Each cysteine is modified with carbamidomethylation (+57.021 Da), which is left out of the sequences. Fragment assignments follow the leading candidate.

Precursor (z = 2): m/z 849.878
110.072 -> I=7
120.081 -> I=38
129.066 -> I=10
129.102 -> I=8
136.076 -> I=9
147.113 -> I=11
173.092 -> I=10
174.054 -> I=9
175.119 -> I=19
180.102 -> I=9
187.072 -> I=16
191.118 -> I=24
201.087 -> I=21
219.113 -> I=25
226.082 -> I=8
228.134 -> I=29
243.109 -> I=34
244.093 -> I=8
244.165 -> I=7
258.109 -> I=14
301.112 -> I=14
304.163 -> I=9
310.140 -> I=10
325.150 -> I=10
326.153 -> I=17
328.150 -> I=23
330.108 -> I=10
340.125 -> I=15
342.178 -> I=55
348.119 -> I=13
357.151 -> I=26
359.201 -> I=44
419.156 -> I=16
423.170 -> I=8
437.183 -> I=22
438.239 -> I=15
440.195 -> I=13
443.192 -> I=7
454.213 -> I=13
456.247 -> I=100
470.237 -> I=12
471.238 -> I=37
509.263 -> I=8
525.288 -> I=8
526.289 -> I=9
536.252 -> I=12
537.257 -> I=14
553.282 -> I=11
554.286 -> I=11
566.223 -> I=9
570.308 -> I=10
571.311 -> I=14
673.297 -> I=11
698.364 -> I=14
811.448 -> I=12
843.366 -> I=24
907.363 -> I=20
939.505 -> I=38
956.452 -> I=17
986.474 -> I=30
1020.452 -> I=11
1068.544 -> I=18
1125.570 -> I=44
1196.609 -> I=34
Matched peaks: 147.113: y1; 456.247: y4; 673.297: y6; 907.363: y8; 1020.452: y9; 219.113: b2; 566.223: b4; 129.102: y1-18; 438.239: y4-18; 843.366: y8-64; 956.452: y9-64; 191.118: a2; 310.140: int PPD; 419.156: int AEW(+31.99); 120.081: imm(F)
Peptide candidates:
1) FAEW(+31.99)LLSM(+15.99)GCPPDK | highly likely
PTMs: dioxidation on W4 and oxidation on M8; Explained intensity: 29%; Backbone bonds with an ion: 7 of 13; Observed mass: 1697.741 Da; Stretches of unproven order: F1-A2, E3-W4, S7-M8, G9-C10, P11-D13

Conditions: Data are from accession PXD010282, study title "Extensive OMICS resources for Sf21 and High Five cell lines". The study's record names Spodoptera frugiperda and Trichoplusia ni. Cleavage enzyme: trypsin. These are deconvoluted peaks, so an ion of higher charge, the precursor included, can appear at its 1+ m/z.